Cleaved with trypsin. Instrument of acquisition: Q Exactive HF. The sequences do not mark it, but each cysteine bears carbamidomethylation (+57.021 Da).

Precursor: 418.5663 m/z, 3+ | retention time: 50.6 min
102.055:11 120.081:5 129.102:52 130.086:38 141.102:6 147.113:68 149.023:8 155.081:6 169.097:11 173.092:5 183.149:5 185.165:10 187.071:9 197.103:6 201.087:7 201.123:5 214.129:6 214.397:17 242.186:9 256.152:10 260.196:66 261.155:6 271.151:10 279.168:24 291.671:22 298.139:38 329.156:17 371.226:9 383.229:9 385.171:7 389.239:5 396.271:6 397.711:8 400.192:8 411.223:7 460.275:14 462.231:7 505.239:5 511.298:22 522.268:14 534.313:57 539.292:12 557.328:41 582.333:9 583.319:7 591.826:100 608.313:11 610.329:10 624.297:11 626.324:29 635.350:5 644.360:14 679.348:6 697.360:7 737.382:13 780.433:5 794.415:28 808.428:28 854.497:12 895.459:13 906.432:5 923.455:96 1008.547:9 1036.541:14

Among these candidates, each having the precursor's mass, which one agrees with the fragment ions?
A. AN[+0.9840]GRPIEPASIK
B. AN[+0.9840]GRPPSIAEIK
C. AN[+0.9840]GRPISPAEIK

Answer: C

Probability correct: 99%
Ions assigned: 102.055 (immonium E), 129.102 (y1-H2O), 130.086 (y1-NH3), 141.102 (int PA-CO), 147.113 (y1), 169.097 (int PA), 173.092 (int AE-CO), 187.071 (b2), 201.087 (int AE), 201.123 (int IS), 214.129 (int GR), 242.186 (y2-H2O), 260.196 (y2), 279.168 (y5++), 298.139 (int PAE), 329.156 (int N[+0.9840]GR), 371.226 (y3-H2O), 385.171 (int SPAE), 389.239 (y3), 397.711 (b8++), 400.192 (b4), 411.223 (int PAEI), 460.275 (y4), 534.313 (y10++), 557.328 (y5), 582.333 (a6), 591.826 (y11++), 610.329 (b6), 644.360 (y6), 679.348 (b7-H2O), 697.360 (b7), 794.415 (b8), 854.497 (y8)